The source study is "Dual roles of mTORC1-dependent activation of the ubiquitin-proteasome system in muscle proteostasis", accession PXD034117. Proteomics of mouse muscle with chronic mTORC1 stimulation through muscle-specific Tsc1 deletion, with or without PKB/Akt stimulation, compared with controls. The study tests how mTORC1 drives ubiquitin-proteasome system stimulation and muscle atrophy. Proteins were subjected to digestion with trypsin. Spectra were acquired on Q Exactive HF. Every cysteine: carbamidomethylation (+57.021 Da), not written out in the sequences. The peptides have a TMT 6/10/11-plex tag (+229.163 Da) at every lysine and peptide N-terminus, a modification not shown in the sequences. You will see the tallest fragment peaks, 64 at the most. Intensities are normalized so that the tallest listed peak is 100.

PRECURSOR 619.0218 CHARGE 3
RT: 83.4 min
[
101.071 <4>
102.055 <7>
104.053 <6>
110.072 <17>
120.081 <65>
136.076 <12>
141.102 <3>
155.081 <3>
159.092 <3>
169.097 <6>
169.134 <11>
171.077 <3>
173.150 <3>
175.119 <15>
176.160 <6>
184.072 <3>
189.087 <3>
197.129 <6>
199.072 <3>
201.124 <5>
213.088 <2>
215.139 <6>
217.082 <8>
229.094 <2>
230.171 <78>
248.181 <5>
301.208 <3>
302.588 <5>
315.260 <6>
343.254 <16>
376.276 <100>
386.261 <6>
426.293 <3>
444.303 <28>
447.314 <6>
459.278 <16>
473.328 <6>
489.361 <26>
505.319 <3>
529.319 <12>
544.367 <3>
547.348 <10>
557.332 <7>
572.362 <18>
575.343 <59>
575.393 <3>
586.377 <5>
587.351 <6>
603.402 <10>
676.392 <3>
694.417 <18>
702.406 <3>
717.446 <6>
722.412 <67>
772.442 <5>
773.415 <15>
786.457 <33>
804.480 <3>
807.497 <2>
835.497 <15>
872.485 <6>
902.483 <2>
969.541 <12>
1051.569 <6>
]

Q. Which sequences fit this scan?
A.
1. LTMFLTDSNNIK: 0.99

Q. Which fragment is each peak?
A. 104.053 [imm. M], 120.081 [imm. F], 189.087 [TD-CO internal], 197.129 [LT-H2O internal], 199.072 [TD-H2O internal], 215.139 [LT internal], 217.082 [TD internal], 229.094 [NN internal], 230.171 [intact tag], 315.260 [a1], 343.254 [b1], 376.276 [y1], 426.293 [b2-H2O], 444.303 [b2], 489.361 [y2], 547.348 [a3], 557.332 [b3-H2O], 575.343 [b3], 586.377 [y3-NH3], 603.402 [y3], 694.417 [a4], 717.446 [y4], 722.412 [b4], 804.480 [y5], 807.497 [a5], 835.497 [b5], 902.483 [y6-NH3], 1051.569 [b7]

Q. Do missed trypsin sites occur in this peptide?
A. No missed sites.

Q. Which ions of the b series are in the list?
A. b1, b2, b3, b4, b5 and b7.

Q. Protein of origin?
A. Lysine--tRNA ligase (Kars1, Q99MN1), residues 552 to 563.